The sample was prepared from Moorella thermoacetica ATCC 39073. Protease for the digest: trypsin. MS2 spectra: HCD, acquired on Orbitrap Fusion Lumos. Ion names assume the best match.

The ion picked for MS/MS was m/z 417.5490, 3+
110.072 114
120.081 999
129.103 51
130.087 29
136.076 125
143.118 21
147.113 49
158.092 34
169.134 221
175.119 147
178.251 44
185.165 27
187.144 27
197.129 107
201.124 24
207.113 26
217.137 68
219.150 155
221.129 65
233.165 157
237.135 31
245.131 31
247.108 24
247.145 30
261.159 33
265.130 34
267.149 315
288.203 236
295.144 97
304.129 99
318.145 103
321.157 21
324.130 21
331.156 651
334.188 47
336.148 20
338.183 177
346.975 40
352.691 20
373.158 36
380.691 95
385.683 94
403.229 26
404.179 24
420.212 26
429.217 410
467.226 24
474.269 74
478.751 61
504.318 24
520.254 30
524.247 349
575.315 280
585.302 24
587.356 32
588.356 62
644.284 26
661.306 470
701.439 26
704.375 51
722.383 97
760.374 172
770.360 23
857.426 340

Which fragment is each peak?
175.119	y1
338.183	y2
467.226	y3
524.247	y4
661.306	y5
331.156	y5^2
760.374	y6
380.691	y6^2
857.426	y7
429.217	y7^2
478.751	y8^2
295.144	b2
158.092	y1-17
321.157	y2-17
644.284	y5-17
420.212	y7-18^2
267.149	a2
169.134	int(VP-28)
197.129	int(VP)
219.150	int(FV-28)
237.135	int(VH)
247.145	int(FV)
324.130	int(HGE)
334.188	int(PVH)
520.254	int(PVHGE)
110.072	immonium H
120.081	immonium F
136.076	immonium Y

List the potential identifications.
FFVPVHGEYR
Probability: 99%
Other possibilities: -
Likely also present: LFTADLR [z=2] - b2 261.159, y2 288.203, y3 403.229, y4 474.269, y5 575.315, y6 722.383